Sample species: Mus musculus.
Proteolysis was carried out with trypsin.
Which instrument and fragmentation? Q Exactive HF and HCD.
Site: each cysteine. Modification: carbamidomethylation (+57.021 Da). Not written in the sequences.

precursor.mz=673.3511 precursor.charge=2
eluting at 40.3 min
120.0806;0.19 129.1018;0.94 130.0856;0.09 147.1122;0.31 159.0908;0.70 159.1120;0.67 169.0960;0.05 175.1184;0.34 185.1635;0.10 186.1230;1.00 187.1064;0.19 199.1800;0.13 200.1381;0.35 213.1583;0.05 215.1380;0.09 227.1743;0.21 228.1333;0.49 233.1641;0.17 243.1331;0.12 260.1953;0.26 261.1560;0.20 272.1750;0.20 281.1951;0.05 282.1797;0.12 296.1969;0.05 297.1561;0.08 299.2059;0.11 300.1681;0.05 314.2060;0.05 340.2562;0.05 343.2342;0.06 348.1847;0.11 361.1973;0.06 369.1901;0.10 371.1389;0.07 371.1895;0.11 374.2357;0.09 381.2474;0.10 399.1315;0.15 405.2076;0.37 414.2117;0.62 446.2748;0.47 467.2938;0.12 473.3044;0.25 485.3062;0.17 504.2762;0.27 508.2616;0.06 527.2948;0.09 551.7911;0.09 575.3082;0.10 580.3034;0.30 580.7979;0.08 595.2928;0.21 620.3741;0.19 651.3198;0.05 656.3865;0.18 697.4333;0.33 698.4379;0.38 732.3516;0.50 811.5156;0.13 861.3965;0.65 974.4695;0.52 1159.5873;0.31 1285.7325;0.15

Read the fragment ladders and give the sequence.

The precursor m/z of 673.3511 at charge 2+ translates to a neutral mass of 1344.688 Da.

y series, C-terminal end first, starting from the mass of water plus a proton (19.018):
y1 175.1184: +156.1006 = R
y2 361.1973: +186.0789 = W
y3 508.2616: +147.0643 = F
y4 595.2928: +87.0312 = S
y5 732.3516: +137.0588 = H
y6 861.3965: +129.0449 = E
y7 974.4695: +113.0730 = L/I
y9 1159.5873: +185.1178 = perhaps G + K (order unknown)
From the final y ion to the whole peptide (MH+): 186.11 = perhaps S + V (order unknown)

b-ion series, N-terminus onward, starting at 1.007 (a proton):
b? 187.1064: +186.0991 = perhaps W, or S + V (order unknown)
b? 485.3062: +298.1998 = a gap that this step does not resolve

That gives (186.0991 Da)(185.1178 Da)LEHSFWR; these steps do not settle the rest. Leu and Ile weigh the same, so both are written L.

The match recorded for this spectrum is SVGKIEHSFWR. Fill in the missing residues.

The gap of 186.0991 is SV, calculated 186.100.
The gap of 185.1178 is GK, calculated 185.116.
Its calculated mass is 1344.694 Da, and the precursor gives 1344.688.

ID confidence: 0.99
Assigned peaks: [(120.0806, "Imm-F"), (159.0908, "Imm-W"), (159.1120, "a(2)"), (169.0960, "b(2)-H2O"), (175.1184, "y(1)"), (187.1064, "b(2)"), (299.2059, "int GKI"), (361.1973, "y(2)"), (467.2938, "b(5)-H2O"), (485.3062, "b(5)"), (508.2616, "y(3)"), (551.7911, "y(8)²⁺"), (580.3034, "y(9)²⁺"), (595.2928, "y(4)"), (732.3516, "y(5)"), (861.3965, "y(6)"), (974.4695, "y(7)"), (1159.5873, "y(9)")]